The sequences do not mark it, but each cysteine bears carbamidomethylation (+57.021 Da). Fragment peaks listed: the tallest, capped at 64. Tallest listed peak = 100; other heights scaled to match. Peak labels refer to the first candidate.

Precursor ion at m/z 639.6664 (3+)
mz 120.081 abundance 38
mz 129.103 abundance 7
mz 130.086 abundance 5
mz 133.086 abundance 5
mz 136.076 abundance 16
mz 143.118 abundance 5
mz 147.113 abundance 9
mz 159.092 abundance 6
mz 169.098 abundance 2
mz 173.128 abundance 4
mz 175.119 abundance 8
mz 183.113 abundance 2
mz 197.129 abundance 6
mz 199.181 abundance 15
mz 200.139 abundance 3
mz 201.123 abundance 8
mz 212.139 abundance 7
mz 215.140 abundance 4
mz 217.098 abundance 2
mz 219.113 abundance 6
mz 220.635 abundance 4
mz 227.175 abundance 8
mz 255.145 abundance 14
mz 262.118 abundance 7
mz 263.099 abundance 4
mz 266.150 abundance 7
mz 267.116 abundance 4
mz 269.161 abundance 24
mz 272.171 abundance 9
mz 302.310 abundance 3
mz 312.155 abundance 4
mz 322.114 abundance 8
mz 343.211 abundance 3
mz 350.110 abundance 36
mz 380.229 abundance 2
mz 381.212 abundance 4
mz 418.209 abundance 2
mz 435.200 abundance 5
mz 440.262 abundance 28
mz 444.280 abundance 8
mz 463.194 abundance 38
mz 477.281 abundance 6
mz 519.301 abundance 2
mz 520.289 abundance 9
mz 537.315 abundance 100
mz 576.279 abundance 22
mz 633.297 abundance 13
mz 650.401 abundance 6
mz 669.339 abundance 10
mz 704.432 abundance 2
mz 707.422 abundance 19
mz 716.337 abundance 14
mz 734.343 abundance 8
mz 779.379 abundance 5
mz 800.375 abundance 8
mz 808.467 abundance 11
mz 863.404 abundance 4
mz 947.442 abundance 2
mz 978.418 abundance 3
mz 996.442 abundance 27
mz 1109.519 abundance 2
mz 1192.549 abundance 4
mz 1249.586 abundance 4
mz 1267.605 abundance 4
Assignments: 175.119 -> y1 | 272.171 -> y2 | 343.211 -> y3 | 440.262 -> y4 | 220.635 -> y4++ | 537.315 -> y5 | 269.161 -> y5++ | 650.401 -> y6 | 707.422 -> y7 | 808.467 -> y8 | 350.110 -> b3 | 463.194 -> b4 | 576.279 -> b5 | 633.297 -> b6 | 734.343 -> b7 | 996.442 -> b9 | 1109.519 -> b10 | 1267.605 -> b12 | 255.145 -> y2-NH3 | 520.289 -> y5-NH3 | 716.337 -> b7-H2O | 863.404 -> b8-H2O | 1249.586 -> b12-H2O | 779.379 -> b15-NH3++ | 322.114 -> a3 | 435.200 -> a4 | 169.098 -> int. PA | 197.129 -> int. LT-H2O | 199.181 -> int. LL-CO | 215.140 -> int. LT | 227.175 -> int. LL | 266.150 -> int. PPA | 120.081 -> immonium F
Putative peptide: DN(-17.03)HLLGTFDLTGIPPAPR - 70%; something unlisted - 30%
Measured neutral mass: 1915.977 Da

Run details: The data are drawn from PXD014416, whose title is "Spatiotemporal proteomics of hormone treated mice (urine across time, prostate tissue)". Organism of origin: Mus musculus. The sample: material: prostate; treatment: untreated; time: 8 weeks. Protease: trypsin. How were the spectra acquired? On Q Exactive, using HCD.